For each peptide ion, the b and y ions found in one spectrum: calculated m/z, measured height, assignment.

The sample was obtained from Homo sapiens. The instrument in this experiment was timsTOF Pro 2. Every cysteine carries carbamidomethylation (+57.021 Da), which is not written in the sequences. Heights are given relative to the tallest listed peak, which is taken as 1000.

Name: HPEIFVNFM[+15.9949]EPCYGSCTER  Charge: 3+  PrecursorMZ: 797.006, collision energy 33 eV
405.21=385 y3
436.68=623 y7++
477.25=545 b4
492.75=910 b8++
516.70=524 y8++
565.22=692 y9++
565.24=844 y4
566.27=713 b9++
624.31=512 b5
629.74=930 y10++
630.79=508 b10++
652.27=242 y5
703.26=668 y11++
709.29=717 y6
723.38=627 b6
837.43=451 b7
840.86=594 b13++
869.37=692 b14++
872.36=365 y7
984.49=426 b8
1032.39=418 y8
1129.44=1000 y9
1131.53=623 b9
1258.48=209 y10
1260.57=377 b10

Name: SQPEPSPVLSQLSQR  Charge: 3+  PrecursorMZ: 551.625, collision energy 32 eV
390.21=502 y3
442.19=358 b4
503.29=1000 y4
514.30=434 y9++
557.81=342 y10++
606.34=303 y11++
626.28=454 b6
631.35=328 y5
718.38=727 y6
719.39=979 y13++
723.33=202 b7
822.40=131 b8
831.47=519 y7
930.54=122 y8
935.48=218 b9
1027.59=190 y9
1211.67=193 y11
1340.72=316 y12

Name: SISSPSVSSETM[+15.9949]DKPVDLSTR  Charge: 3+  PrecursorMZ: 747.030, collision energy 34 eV
288.16=156 b3
363.20=174 y3
375.19=194 b4
394.22=156 y7++
458.27=23 y8++
472.24=97 b5
476.28=313 y4
559.27=95 b6
591.31=115 y5
639.82=201 y11++
658.34=123 b7
690.38=23 y6
704.34=120 y12++
745.37=114 b8
747.86=105 y13++
787.43=407 y7
791.37=536 y14++
840.91=156 y15++
884.43=278 y16++
915.53=92 y8
932.95=757 y17++
938.95=11 b18++
976.47=86 y18++
1019.98=1000 y19++
1030.55=54 y9
1494.71=126 y13

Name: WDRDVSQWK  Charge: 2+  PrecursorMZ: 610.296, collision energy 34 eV
302.11=431 b2
333.19=1000 y2
573.24=739 b4
647.35=877 y5
672.31=718 b5
759.34=330 b6
887.40=426 b7
918.48=122 y7
1073.48=138 b8

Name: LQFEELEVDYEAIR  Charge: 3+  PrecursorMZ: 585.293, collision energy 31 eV
359.24=533 y3
488.28=603 y4
518.26=489 b4
647.30=1000 b5
651.35=482 y5
760.39=688 b6
766.37=603 y6
865.44=750 y7
889.43=644 b7
1103.53=114 b9
1107.57=257 y9
1236.61=213 y10

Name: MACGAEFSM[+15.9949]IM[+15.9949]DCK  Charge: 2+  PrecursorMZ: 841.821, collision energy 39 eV
363.12=578 b3
422.17=516 y3
491.17=693 b5
569.21=312 y4
682.29=1000 y5
767.29=703 b7
829.33=662 y6
916.36=583 y7
1001.35=635 b9
1192.47=458 y9
1263.51=479 y10

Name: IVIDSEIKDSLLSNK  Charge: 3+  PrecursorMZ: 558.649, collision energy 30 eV
348.19=323 y3
441.27=409 b4
461.27=258 y4
574.36=323 y5
617.34=1000 y11++
661.39=192 y6
674.85=495 y12++
731.39=886 y13++
764.42=258 b14++
776.41=422 y7
780.93=523 y14++
904.51=311 y8
1017.59=374 y9
1146.64=232 y10
1213.67=144 b11
1348.70=364 y12

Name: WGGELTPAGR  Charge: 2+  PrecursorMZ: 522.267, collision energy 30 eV
301.13=490 b3
400.23=1000 y4
430.17=506 b4
501.28=818 y5
614.36=255 y6
743.40=336 y7
800.43=375 y8
857.45=456 y9

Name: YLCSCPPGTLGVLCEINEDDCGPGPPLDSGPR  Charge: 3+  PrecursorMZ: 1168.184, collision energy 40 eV
329.19=700 y3
416.23=424 y4
419.72=240 y8++
496.76=712 y10++
525.27=732 y11++
531.25=496 y5
684.25=1000 b5
720.31=804 y14++
781.30=664 b6
838.44=576 y8
895.46=288 y9
898.40=640 y17++
935.38=340 b8
992.52=612 y10
1036.42=288 b9
1042.94=276 y19++
1049.54=276 y11
1149.51=464 b10
1284.59=424 y24++
1305.60=440 b12
1324.59=276 y13
1410.15=696 y27++
1578.71=316 b14

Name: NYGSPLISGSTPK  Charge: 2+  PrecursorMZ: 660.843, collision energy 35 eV
244.17=971 y2
278.11=414 b2
422.17=396 b4
489.27=396 y5
576.30=461 y6
632.30=514 b6
689.38=1000 y7
802.47=471 y8
899.52=518 y9
986.55=518 y10
1043.57=343 y11

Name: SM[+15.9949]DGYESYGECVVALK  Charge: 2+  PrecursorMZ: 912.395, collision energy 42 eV
331.23=1000 y3
350.10=313 b3
407.12=521 b4
430.30=439 y4
570.19=496 b5
689.40=496 y6
699.23=402 b6
786.26=402 b7
875.47=183 y8
949.32=443 b8
1038.53=337 y9
1125.56=224 y10
1254.60=240 y11

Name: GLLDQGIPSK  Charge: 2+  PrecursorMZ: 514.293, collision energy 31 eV
234.14=444 y2
284.20=324 b3
331.20=1000 y3
399.22=198 b4
444.28=597 y4
501.30=312 y5
584.30=130 b6
629.36=338 y6
697.39=229 b7
744.39=749 y7
857.47=324 y8
970.56=225 y9